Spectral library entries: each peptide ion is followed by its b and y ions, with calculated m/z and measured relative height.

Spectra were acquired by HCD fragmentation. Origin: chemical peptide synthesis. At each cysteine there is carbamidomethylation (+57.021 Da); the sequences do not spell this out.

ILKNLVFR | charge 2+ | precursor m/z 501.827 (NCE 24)
<peaks>
175.119; 6 y1
227.175; 23 b2
322.187; 6 y2
355.270; 3 b3
388.742; 100 y6++
421.256; 11 y3
445.285; 52 y7++
469.313; 7 b4
534.340; 13 y4
582.397; 3 b5
648.383; 60 y5
681.466; 3 b6
776.478; 72 y6
828.534; 2 b7
889.562; 10 y7
</peaks>

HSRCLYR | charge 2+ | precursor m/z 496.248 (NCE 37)
<peaks>
175.119; 100 y1
225.098; 16 b2
271.119; 3 b4++
327.661; 8 b5++
338.182; 10 y2
381.199; 5 b3
384.203; 3 y5++
409.192; 8 b6++
427.719; 13 y6++
451.266; 8 y3
611.297; 22 y4
654.314; 11 b5
817.377; 17 b6
</peaks>

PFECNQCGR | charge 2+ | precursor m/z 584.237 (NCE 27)
<peaks>
175.119; 2 y1
232.140; 9 y2
245.128; 40 b2
374.171; 21 b3
392.171; 15 y3
397.655; 2 y6++
462.177; 5 y7++
520.230; 10 y4
534.202; 6 b4
535.711; 17 y8++
634.273; 18 y5
648.245; 3 b5
776.303; 3 b6
794.303; 44 y6
923.346; 100 y7
1070.414; 50 y8
</peaks>

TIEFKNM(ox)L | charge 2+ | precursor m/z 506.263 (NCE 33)
<peaks>
215.139; 100 b2
310.176; 10 b5++
344.182; 12 b3
393.180; 40 y3
521.275; 45 y4
668.344; 48 y5
733.388; 38 b6
797.386; 83 y6
</peaks>

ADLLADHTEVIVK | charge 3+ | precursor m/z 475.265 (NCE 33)
<peaks>
147.113; 86 y1
187.071; 64 b2
246.181; 61 y2
300.155; 45 b3
359.265; 13 y3
413.239; 51 b4
458.334; 11 y4
470.759; 25 y8++
506.277; 100 y9++
562.819; 91 y10++
587.376; 12 y5
619.361; 44 y11++
676.875; 22 y12++
688.424; 35 y6
825.483; 20 y7
940.510; 18 y8
1011.547; 28 y9
1124.631; 3 y10
</peaks>

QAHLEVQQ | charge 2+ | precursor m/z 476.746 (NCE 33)
<peaks>
147.076; 100 y1
290.148; 7 b5++
337.162; 45 b3
450.246; 22 b4
579.289; 95 b5
678.357; 67 b6
806.416; 13 b7
</peaks>

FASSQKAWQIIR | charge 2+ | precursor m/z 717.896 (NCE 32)
<peaks>
175.119; 41 y1
219.113; 43 b2
288.203; 17 y2
306.145; 17 b3
393.177; 3 b4
401.287; 14 y3
457.782; 10 y7++
521.235; 6 b5
521.811; 4 y8++
529.346; 24 y4
565.327; 17 y9++
574.298; 3 b10++
608.844; 43 y10++
644.362; 20 y11++
649.330; 6 b6
715.425; 65 y5
720.367; 13 b7
786.462; 100 y6
906.447; 3 b8
914.557; 52 y7
1034.505; 3 b9
1042.616; 16 y8
1129.648; 13 y9
1147.589; 3 b10
1216.680; 23 y10
1260.674; 2 b11
</peaks>

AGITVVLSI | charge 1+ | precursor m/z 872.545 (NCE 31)
<peaks>
219.134; 19 y2
242.150; 21 b3
343.198; 60 b4
442.266; 100 b5
541.334; 74 b6
654.419; 15 b7
</peaks>

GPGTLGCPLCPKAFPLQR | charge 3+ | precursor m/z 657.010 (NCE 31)
<peaks>
155.081; 18 b2
175.119; 7 y1
212.103; 12 b3
313.151; 12 b4
426.235; 6 b5
430.261; 1 y7++
478.787; 7 y8++
483.256; 1 b6
513.314; 13 y4
558.803; 12 y9++
643.287; 2 b7
660.383; 13 y5
663.871; 68 y11++
731.420; 14 y6
743.887; 21 y12++
772.397; 100 y13++
777.384; 2 b15++
828.939; 59 y14++
853.424; 2 b9
859.515; 3 y7
879.463; 15 y15++
907.974; 40 y16++
956.568; 41 y8
1116.598; 10 y9
1229.682; 2 y10
1326.735; 12 y11
</peaks>

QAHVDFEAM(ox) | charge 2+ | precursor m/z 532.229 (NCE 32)
<peaks>
166.053; 100 y1
200.103; 6 b2
237.090; 57 y2
337.162; 13 b3
366.133; 2 y3
436.230; 6 b4
449.706; 2 b8++
551.257; 6 b5
698.326; 9 b6
827.368; 18 b7
898.405; 14 b8
</peaks>

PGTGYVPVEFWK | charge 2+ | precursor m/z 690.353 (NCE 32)
<peaks>
147.113; 16 y1
155.081; 30 b2
256.129; 17 b3
313.151; 11 b4
333.192; 19 y2
476.214; 25 b5
480.261; 18 y3
575.282; 19 b6
609.303; 14 y4
672.335; 5 b7
708.372; 4 y5
805.424; 100 y6
900.446; 4 b9
904.493; 23 y7
1047.515; 2 b10
1067.556; 7 y8
1124.578; 13 y9
1225.625; 8 y10
1233.594; 1 b11
1282.647; 16 y11
</peaks>

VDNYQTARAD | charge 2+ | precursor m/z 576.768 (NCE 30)
<peaks>
205.082; 9 y2
215.103; 34 b2
329.146; 48 b3
361.183; 17 y3
432.220; 25 y4
492.209; 11 b4
533.268; 96 y5
661.326; 100 y6
824.390; 55 y7
938.433; 40 y8
948.453; 9 b8
1053.460; 43 y9
</peaks>

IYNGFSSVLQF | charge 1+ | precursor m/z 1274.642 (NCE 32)
<peaks>
166.086; 9 y1
277.155; 89 b2
294.145; 65 y2
391.198; 65 b3
407.229; 31 y3
448.219; 100 b4
506.297; 15 y4
595.287; 80 b5
682.320; 33 b6
769.352; 25 b7
868.420; 35 b8
981.504; 9 b9
</peaks>

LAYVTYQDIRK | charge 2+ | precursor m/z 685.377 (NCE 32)
<peaks>
147.113; 1 y1
185.128; 25 b2
303.214; 6 y2
348.192; 39 b3
411.727; 3 y6++
416.298; 33 y3
447.260; 3 b4
462.251; 14 y7++
511.785; 11 y8++
531.325; 10 y4
548.308; 2 b5
593.317; 19 y9++
628.835; 9 y10++
659.383; 19 y5
822.447; 38 y6
923.495; 100 y7
1022.563; 38 y8
1185.626; 23 y9
1256.663; 7 y10
</peaks>